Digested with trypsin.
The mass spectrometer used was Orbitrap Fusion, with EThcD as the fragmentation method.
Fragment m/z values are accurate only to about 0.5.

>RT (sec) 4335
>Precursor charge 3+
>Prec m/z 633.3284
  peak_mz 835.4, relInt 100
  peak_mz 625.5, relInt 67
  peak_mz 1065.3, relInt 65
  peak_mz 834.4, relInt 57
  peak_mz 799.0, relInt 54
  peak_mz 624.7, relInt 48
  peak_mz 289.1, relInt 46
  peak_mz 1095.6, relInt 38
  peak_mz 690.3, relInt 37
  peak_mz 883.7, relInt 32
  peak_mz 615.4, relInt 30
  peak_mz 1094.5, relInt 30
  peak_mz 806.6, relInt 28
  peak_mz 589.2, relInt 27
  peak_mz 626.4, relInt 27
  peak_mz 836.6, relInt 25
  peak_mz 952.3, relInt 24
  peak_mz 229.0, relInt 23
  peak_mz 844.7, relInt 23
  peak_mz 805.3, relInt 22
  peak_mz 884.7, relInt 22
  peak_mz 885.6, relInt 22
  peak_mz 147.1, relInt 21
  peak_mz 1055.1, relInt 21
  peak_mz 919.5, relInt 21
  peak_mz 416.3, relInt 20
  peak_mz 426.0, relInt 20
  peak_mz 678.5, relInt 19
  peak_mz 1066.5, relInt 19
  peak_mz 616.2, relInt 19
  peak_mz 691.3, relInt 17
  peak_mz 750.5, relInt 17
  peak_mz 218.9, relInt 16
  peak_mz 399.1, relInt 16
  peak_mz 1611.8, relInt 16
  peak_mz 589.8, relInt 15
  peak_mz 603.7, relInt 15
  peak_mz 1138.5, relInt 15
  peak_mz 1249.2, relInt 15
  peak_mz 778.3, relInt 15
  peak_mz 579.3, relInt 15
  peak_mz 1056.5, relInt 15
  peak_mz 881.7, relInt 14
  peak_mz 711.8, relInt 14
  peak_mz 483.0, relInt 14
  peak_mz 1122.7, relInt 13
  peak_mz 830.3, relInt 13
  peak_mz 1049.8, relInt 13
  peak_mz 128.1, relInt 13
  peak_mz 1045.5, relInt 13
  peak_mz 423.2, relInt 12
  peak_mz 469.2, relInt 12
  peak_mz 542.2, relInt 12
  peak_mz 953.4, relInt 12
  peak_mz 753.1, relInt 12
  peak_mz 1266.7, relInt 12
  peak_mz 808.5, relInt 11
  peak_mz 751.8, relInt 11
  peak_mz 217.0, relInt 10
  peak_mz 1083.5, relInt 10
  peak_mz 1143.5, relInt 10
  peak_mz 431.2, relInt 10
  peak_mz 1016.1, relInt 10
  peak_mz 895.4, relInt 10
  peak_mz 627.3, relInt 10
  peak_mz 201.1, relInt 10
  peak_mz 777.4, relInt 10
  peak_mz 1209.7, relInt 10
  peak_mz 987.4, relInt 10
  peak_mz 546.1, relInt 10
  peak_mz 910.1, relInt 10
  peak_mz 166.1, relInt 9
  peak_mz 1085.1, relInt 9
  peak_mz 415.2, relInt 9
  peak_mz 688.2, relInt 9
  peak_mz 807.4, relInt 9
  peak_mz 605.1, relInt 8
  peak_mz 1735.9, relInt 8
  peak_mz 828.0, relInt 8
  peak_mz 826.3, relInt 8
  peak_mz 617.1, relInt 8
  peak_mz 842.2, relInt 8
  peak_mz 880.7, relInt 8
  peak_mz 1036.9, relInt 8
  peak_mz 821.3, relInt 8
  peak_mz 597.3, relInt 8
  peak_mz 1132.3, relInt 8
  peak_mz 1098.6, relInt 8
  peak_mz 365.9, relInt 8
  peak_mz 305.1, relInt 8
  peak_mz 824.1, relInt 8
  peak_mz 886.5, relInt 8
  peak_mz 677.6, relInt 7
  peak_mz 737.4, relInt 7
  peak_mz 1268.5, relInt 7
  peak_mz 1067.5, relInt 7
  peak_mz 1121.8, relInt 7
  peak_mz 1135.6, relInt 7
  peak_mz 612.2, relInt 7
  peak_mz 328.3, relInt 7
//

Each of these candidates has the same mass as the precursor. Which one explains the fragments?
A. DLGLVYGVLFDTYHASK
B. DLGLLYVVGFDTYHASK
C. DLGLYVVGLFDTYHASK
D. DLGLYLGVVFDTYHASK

Final answer: C, DLGLYVVGLFDTYHASK. Matching b, y, c and z ions: 24 for A, 22 for B, 28 for C and 24 for D.

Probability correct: 0.99
Peaks accounted for:
147.1,y1
201.1,a2
217.0,y2-NH3
229.0,b2
289.1,z3
305.1,y3
399.1,b4
416.3,c4
426.0,z4
579.3,c5
589.2,z5
605.1,y5
690.3,z6
750.5,y13++
777.4,c7
799.0,z14++
805.3,z7
821.3,y7
834.4,c8
835.4,y15++
883.7,z16++
952.3,z8
1065.3,z9
1094.5,c10
1138.5,y10